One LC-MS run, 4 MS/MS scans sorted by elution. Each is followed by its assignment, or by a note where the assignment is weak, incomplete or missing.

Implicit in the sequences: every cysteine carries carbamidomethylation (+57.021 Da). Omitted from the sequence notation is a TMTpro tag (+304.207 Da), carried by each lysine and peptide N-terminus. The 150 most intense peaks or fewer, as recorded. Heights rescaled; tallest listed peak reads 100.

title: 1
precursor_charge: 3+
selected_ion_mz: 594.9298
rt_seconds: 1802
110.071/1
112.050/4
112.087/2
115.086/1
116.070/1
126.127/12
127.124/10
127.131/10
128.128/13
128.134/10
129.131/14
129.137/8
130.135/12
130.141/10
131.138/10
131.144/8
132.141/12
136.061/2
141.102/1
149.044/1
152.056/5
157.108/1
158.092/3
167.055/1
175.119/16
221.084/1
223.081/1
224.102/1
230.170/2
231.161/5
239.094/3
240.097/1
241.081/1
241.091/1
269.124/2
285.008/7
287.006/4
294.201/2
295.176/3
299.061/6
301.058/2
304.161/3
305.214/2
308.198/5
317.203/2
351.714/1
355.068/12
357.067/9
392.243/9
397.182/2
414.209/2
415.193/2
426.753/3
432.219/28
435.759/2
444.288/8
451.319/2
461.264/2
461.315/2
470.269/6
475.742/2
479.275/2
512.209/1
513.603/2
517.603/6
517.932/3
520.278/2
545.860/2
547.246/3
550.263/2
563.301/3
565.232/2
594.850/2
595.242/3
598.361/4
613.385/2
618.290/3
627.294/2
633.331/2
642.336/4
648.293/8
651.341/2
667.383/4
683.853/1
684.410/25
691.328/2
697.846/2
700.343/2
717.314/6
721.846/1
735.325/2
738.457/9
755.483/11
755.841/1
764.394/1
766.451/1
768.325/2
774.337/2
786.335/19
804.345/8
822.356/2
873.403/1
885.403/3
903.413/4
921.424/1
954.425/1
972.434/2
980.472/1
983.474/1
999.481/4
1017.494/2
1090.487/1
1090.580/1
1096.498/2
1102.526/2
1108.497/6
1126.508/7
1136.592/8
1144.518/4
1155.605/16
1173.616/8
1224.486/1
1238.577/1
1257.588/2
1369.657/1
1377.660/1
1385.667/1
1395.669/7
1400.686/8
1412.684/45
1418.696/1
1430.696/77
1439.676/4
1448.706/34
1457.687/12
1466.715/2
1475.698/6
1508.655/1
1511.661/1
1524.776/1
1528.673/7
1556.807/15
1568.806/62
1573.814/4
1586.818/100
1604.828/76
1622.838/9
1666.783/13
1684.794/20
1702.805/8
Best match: RPGS[+79.9663]VS[+79.9663]STDQER (0.90); RPGS[+79.9663]VSS[+79.9663]TDQER (0.10)
The peaks do not settle the modification site.
Explained intensity: 26% | Bonds covered: 8 of 11 | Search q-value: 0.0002 | Protein match: Probable E3 ubiquitin-protein ligase IRF2BPL (Irf2bpl, Q8K3X4) | Measured neutral mass: 1781.768 Da | Stretches of unproven order: P2-G3, S4-S6
Fragment matches, assuming the first: 432.22 is y3; 684.41 is b4-H3PO4; 175.12 is y1; 129.13 is reporter; 128.13 is reporter; 130.14 is reporter; 132.14 is reporter; 126.13 is reporter; 127.12 is reporter; 127.13 is reporter; 128.13 is reporter; 130.14 is reporter; 131.14 is reporter; 392.24 is b5-H3PO4(2+); 804.35 is y7-H3PO4; 131.14 is reporter; 129.14 is reporter; 648.29 is y5; 717.31 is y6-H2O; 308.20 is b3(2+); 231.16 is b1(2+); 903.41 is y8-H3PO4; 598.36 is b3-NH3; 547.25 is y4; 158.09 is y1-NH3; 304.16 is y2; 414.21 is y3-H2O; 627.29 is b9-H3PO4(2+); 461.32 is b1; 475.74 is b6-H3PO4(2+); 415.19 is y3-NH3; 735.33 is y6; 112.09 is immonium R-NH3; 691.33 is b10-H3PO4(2+); 305.21 is cleaved tag; 755.84 is b11-H3PO4(2+); 1224.49 is y11-H3PO4; 157.11 is y1-H2O

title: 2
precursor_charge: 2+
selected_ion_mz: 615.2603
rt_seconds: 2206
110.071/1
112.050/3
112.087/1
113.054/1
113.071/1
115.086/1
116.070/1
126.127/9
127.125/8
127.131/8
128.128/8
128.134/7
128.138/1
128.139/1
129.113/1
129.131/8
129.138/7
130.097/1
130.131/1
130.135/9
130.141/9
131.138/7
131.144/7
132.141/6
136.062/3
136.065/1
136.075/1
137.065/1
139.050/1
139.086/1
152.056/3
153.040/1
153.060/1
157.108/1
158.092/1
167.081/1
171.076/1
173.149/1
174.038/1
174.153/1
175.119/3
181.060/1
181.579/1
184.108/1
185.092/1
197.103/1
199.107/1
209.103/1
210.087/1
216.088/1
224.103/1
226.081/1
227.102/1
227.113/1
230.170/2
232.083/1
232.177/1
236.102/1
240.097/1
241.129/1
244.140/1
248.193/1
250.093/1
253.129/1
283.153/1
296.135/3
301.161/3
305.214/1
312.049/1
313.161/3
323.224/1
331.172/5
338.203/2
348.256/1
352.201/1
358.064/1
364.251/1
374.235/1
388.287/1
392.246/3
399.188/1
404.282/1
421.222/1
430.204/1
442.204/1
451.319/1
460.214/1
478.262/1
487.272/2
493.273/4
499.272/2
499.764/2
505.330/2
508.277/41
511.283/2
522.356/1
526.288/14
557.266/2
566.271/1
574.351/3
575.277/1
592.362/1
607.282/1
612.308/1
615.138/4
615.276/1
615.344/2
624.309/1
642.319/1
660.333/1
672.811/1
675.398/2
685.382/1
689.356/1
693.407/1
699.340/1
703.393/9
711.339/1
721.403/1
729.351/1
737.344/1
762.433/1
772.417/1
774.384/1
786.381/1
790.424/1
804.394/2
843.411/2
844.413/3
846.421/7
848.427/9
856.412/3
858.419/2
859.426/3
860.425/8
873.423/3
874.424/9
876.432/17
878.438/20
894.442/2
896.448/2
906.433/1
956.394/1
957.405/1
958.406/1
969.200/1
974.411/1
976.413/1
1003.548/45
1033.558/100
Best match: SIS[+79.9663]ES[+79.9663]SR (0.45); SIS[+79.9663]ESS[+79.9663]R (0.45)
The peaks do not settle the modification site.
Protein match: Pinin (Pnn, O35691) | Measured neutral mass: 1228.506 Da
Fragment matches, assuming the first: 703.39 is b4-H3PO4; 130.14 is reporter; 126.13 is reporter; 130.14 is reporter; 127.13 is reporter; 129.13 is reporter; 128.13 is reporter; 127.13 is reporter; 129.14 is reporter; 131.14 is reporter; 128.13 is reporter; 131.14 is reporter; 132.14 is reporter; 331.17 is y3-H3PO4; 392.25 is b1; 175.12 is y1; 574.35 is b3-H3PO4; 505.33 is b2; 460.21 is y4-H3PO4; 305.21 is cleaved tag; 566.27 is precursor-H3PO4(2+); 244.14 is y2-H2O; 158.09 is y1-NH3; 112.09 is immonium R-NH3; 364.25 is a1; 157.11 is y1-H2O; 130.13 is reporter; 129.11 is immonium R; 128.14 is reporter; 128.14 is reporter

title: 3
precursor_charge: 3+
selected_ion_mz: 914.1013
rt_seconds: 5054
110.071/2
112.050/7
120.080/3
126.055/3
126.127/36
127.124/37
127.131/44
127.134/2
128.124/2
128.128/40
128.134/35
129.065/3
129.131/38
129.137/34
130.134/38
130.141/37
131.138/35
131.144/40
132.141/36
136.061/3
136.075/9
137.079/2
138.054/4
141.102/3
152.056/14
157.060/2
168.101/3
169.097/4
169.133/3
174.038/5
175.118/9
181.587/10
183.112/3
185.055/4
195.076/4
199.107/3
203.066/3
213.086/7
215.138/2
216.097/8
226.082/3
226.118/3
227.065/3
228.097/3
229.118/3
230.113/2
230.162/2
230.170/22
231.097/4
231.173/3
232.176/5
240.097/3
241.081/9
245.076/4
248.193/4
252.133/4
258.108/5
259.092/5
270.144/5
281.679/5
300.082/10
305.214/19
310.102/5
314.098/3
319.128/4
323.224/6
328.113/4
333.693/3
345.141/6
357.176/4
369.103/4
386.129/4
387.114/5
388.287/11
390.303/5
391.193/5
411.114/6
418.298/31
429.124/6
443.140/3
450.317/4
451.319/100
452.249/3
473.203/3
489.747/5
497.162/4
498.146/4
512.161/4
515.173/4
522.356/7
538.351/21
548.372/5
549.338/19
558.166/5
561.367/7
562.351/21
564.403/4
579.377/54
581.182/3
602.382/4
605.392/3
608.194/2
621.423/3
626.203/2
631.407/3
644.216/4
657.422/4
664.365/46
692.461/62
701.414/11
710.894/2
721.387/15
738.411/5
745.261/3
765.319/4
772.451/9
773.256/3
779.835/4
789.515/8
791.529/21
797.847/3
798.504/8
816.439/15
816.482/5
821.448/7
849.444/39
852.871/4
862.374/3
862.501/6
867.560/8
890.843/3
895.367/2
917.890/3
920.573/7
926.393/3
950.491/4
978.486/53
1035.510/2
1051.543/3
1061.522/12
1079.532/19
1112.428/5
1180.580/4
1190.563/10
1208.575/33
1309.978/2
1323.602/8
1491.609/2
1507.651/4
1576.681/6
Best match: LMDGQETEDS[+79.9663]DSQEVLQK (0.60); LMDGQETEDSDS[+79.9663]QEVLQK (0.35)
The peaks do not settle the modification site.
Protein match: U3 small nucleolar RNA-associated protein 14 homolog B (Utp14b, Q6EJB6) | Measured neutral mass: 2739.282 Da
Fragment matches, assuming the first: 451.32 is y1; 692.46 is y3; 579.38 is y2; 978.49 is b6; 664.37 is b3; 127.13 is reporter; 128.13 is reporter; 131.14 is reporter; 849.44 is b5; 129.13 is reporter; 130.13 is reporter; 130.14 is reporter; 127.12 is reporter; 126.13 is reporter; 132.14 is reporter; 131.14 is reporter; 128.13 is reporter; 129.14 is reporter; 1208.58 is b8; 418.30 is b1; 562.35 is y2-NH3; 791.53 is y4; 1079.53 is b7; 305.21 is cleaved tag; 549.34 is b2; 721.39 is b4; 1061.52 is b7-H2O; 1190.56 is b8-H2O; 1323.60 is b9; 216.10 is int SQ; 821.45 is a5; 561.37 is y2-H2O; 213.09 is int ET-H2O; 920.57 is y5; 345.14 is int SQE; 390.30 is a1; 281.68 is y2-NH3(2+); 258.11 is int QE; 185.06 is int DS-H2O; 1507.65 is b11-H3PO4; 245.08 is int ED; 950.49 is a6; 231.10 is int ET; 357.18 is int QEV; 1180.58 is a8; 240.10 is int QE-H2O; 229.12 is int EV; 1051.54 is a7; 227.07 is int ED-H2O; 203.07 is int DS; 127.13 is reporter; 230.11 is int QE-CO; 128.12 is reporter

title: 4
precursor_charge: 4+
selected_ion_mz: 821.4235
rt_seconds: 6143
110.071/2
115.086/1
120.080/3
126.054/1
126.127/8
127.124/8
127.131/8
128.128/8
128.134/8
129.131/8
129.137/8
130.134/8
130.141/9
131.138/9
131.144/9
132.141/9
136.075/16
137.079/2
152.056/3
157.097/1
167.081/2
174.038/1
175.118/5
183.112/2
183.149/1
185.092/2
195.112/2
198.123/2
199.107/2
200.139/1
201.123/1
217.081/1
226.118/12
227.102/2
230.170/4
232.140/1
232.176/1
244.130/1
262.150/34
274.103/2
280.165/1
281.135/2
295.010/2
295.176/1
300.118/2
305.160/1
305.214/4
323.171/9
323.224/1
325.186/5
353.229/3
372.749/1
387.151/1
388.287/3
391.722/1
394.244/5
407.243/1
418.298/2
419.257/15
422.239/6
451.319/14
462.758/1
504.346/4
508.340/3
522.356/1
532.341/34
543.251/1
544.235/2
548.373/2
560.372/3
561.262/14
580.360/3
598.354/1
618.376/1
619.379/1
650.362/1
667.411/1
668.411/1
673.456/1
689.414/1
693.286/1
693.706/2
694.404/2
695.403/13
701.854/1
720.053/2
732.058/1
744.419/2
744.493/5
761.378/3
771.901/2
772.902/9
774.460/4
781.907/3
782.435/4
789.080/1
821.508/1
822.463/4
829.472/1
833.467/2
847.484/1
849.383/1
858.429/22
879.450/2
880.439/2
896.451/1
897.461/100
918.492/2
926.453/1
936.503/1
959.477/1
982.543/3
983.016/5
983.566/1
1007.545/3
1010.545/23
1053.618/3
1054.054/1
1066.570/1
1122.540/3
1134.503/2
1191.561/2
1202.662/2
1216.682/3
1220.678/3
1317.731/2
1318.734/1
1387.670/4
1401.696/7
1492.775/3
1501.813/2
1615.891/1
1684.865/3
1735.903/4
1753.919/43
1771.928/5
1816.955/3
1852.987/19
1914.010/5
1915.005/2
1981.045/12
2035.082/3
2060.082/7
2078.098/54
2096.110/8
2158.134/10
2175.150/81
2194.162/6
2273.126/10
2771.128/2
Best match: NIYSDIPPQVPVRPIS[+79.9663]YTPSIPSDSR (0.85); NIYSDIPPQVPVRPISYT[+79.9663]PSIPSDSR (0.10)
The peaks do not settle the modification site.
Explained intensity: 75% | Bonds covered: 14 of 25 | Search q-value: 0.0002 | Protein match: FAT atypical cadherin 1 (Fat1, A0A1L1SQU7) | Measured neutral mass: 3281.665 Da | Stretches of unproven order: P7-V10, P11-S16, S20-I21, P22-D24
Fragment matches, assuming the first: 897.46 is b5; 2175.15 is y20-H3PO4; 2078.10 is y19-H3PO4; 1753.92 is y16-H3PO4; 262.15 is y2; 532.34 is b2; 1010.55 is b6; 858.43 is y8; 1852.99 is y17-H3PO4; 136.08 is immonium Y; 419.26 is b1; 561.26 is y5; 695.40 is b3; 226.12 is int PQ; 1981.05 is y18-H3PO4; 2273.13 is y20; 323.17 is int PPQ; 132.14 is reporter; 131.14 is reporter; 130.14 is reporter; 131.14 is reporter; 130.13 is reporter; 128.13 is reporter; 128.13 is reporter; 129.13 is reporter; 129.14 is reporter; 126.13 is reporter; 127.12 is reporter; 127.13 is reporter; 1401.70 is y13-H3PO4; 422.24 is int PPQV; 325.19 is int PQV; 175.12 is y1; 305.21 is cleaved tag; 782.44 is b4; 504.35 is a2; 1122.54 is y10; 761.38 is y7; 353.23 is int PVR; 167.08 is int PS-H2O; 199.11 is int TP; 300.12 is int PSD; 544.24 is y5-NH3; 880.44 is b5-NH3; 185.09 is int PS; 1191.56 is y11-H3PO4; 281.14 is y5(2+); 195.11 is int PP; 137.08 is immonium Y+i; 198.12 is int PQ-CO; 879.45 is b5-H2O; 183.11 is int SI-H2O; 201.12 is int SI; 926.45 is y16(2+); 959.48 is y9; 157.10 is int PS-CO; 387.15 is int PSDS; 667.41 is a3; 543.25 is y5-H2O

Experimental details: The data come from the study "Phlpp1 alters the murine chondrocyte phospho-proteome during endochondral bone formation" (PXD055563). Species: Mus musculus. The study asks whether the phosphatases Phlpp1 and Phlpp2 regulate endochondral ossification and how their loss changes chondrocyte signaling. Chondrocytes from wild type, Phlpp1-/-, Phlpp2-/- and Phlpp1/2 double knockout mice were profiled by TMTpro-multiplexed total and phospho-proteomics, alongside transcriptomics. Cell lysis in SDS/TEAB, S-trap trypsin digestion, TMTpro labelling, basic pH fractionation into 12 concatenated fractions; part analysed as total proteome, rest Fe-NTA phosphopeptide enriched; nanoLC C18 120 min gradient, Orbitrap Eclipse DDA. The sample: material: chondrocytes; extract: phosphopeptide enriched (Fe-NTA); fraction: 01. The digesting enzyme was trypsin.